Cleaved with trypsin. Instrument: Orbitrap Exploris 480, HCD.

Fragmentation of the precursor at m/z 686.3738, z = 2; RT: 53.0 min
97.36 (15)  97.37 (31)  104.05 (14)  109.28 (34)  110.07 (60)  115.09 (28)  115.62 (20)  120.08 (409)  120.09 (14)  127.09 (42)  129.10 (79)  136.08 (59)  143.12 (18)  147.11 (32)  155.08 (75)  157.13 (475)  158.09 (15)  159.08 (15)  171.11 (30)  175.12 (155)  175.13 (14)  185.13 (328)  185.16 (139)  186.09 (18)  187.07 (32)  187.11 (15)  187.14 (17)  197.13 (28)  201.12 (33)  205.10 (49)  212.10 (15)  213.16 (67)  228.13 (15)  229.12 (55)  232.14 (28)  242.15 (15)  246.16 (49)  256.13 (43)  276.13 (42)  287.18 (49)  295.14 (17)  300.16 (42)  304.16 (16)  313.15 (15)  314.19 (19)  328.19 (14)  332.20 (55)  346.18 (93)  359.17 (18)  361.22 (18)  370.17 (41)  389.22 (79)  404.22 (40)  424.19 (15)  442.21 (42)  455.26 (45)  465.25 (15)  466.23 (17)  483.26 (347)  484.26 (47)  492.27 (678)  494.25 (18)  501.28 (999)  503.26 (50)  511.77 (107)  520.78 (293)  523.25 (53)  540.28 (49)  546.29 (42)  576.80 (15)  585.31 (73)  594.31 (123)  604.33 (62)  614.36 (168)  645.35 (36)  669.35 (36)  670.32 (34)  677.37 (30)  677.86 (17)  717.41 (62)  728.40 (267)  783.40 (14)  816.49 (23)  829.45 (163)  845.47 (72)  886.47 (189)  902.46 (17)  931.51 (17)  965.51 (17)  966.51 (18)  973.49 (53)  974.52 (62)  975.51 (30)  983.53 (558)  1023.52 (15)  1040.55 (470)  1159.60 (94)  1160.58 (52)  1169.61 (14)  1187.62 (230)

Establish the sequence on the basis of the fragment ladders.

Precursor (2+) at m/z 686.3738: neutral mass 1370.733 Da.

Start at 19.018 (water plus a proton) and follow the y series from the C-terminus:
y1 175.12: +156.10 = R
y2 246.16: +71.04 = A
y4 404.22: +158.06 = maybe A + S, or G + T; order not shown
y5 501.28: +97.06 = P
y6 614.36: +113.08 = L/I
y7 728.40: +114.04 = N
y8 829.45: +101.05 = T
y9 886.47: +57.02 = G
y10 983.53: +97.06 = P
y11 1040.55: +57.02 = G
y12 1187.62: +147.07 = F
What is left from the last y ion to MH+: 184.12 = maybe A + L/I; order not shown

The b ions, taken from the N-terminus, build up from a proton (1.007):
b2 185.13: +184.12 = maybe A + L/I; order not shown
b3 332.20: +147.07 = F
b4 389.22: +57.02 = G

From these steps alone: [gap 184.12]FGPGTNLP[gap 158.06]AR. Leu and Ile weigh the same, so both are written L.

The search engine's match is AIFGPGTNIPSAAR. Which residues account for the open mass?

AI accounts for the 184.12 gap (calc. 184.121).
SA accounts for the 158.06 gap (calc. 158.069).
Whole peptide: calculated 1370.731 Da, measured 1370.733.

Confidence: secure, 99%
Ions assigned:
- y5, 501.28
- y10 2+, 492.27
- y10, 983.53
- a2, 157.13
- y11, 1040.55
- F immonium, 120.08
- b2, 185.13
- y11 2+, 520.78
- y7, 728.40
- y12, 1187.62
- y9, 886.47
- y6, 614.36
- y8, 829.45
- y1, 175.12
- y12 2+, 594.31
- y11-H2O 2+, 511.77
- b4, 389.22
- int GP, 155.08
- y12-H2O 2+, 585.31
- b3, 332.20
- y2, 246.16
- int FG, 205.10
- y5-NH3, 484.26
- int PGT, 256.13
- int GP-CO, 127.09
- int PGTN, 370.17
- y4, 404.22
- precursor-H2O 2+, 677.37
- b3-H2O, 314.19
- a4, 361.22
- y10-H2O M+1, 966.51
- int FGPG, 359.17
- precursor-NH3 2+, 677.86
- y10-H2O, 965.51
- y11-NH3, 1023.52
- int GPG, 212.10
- int GT, 159.08
- int GPGT, 313.15
- int NI, 228.13
- y1-NH3, 158.09
- y12-H2O, 1169.61
Looks chimeric with: VLGQESLVLEER/2 at m/z 686.38, with b2 213.16, y2 304.16, y4 546.29, y7 845.47, y8 974.52, y10 1159.60